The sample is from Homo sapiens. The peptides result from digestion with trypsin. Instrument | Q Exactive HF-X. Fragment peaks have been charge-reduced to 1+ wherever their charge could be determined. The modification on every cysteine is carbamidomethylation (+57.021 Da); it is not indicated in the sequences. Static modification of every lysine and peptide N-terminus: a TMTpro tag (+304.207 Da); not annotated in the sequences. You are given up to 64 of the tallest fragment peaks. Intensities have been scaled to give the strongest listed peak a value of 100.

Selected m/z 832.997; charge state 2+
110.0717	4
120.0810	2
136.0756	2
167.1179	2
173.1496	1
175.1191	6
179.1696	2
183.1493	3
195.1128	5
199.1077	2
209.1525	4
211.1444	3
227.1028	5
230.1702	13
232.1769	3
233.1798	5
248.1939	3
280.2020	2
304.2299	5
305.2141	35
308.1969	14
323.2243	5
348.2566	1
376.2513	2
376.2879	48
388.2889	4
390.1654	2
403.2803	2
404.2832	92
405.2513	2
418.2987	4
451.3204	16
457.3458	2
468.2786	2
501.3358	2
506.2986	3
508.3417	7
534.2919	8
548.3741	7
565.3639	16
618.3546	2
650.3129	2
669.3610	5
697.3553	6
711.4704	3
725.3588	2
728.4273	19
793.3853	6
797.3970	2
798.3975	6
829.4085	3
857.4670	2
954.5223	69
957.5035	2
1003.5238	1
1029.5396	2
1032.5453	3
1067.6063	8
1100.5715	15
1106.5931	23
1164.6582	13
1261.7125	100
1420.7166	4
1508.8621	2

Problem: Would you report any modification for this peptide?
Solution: Negative.

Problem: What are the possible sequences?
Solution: VPPLPEYGGK
Conf.: 99%
Close rivals: -

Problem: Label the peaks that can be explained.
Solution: 1261.71 is y9, 404.28 is b1, 954.52 is y6, 376.29 is a1, 305.21 is cleaved tag, 728.43 is y4, 565.36 is y3, 451.32 is y1, 308.20 is internal PPL, 1164.66 is y8, 534.29 is internal PPLPE, 1067.61 is y7, 508.34 is y2, 697.36 is internal PPLPEY, 227.10 is internal PE, 195.11 is internal PP, 183.15 is internal PL-CO, 211.14 is internal PL, 711.47 is b4, 199.11 is internal PE-CO, 390.17 is internal PEY, 501.34 is b2, 405.25 is internal PPLP, 857.47 is y5, 167.12 is internal PP-CO, 136.08 is immonium Y

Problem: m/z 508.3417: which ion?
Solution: m/z 508.3417 is y2: the last 2 residues (GK), charge 1+.

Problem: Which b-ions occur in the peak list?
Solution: b1, b2 and b4.